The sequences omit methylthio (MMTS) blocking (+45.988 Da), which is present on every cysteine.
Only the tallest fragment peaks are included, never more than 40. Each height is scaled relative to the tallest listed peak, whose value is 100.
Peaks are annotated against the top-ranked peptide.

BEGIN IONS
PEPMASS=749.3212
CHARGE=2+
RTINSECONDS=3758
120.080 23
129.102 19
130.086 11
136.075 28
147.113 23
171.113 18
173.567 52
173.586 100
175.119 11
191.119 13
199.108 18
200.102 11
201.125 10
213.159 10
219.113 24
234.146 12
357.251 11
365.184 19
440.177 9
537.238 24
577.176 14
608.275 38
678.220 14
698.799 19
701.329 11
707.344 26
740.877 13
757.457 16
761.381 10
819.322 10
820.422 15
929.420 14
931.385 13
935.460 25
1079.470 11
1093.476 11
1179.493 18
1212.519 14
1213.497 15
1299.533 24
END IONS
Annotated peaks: 147.113 y1, 234.146 y2, 365.184 y3, 537.238 y5, 608.275 y6, 707.344 y7, 820.422 y8, 935.460 y9, 1212.519 y11, 1299.533 y12, 698.799 y13++, 199.108 b2, 678.220 b6, 129.102 y1-H2O, 130.086 y1-NH3, 171.113 a2, 577.176 PSCQD internal
Hits: {"TPSCQDIVAGDMSK": "99%"}
Modified residues: only the fixed ones
Chemical formula: C59H100N16O23S3
Calculated mass: 1496.6309 Da
Explained intensity: 43%
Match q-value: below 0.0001
Protein match: Lymphocyte-specific protein 1 (Lsp1, P19973)
Organism: Mus musculus
Measured neutral mass: 1496.628 Da
Residues the ladder does not order: C4-Q5, G10-D11

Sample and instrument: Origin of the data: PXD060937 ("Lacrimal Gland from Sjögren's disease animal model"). The biological material was derived from Mus musculus. Sample details: material: lacrimal gland; strain: NOR/LtJ (NOD-derived); health: Sjögren's disease model (dry eye); time: 38 weeks of age; extract: urea lysate, S-Trap tryptic digest. Protease: trypsin. Instrument: Orbitrap Fusion ETD, HCD.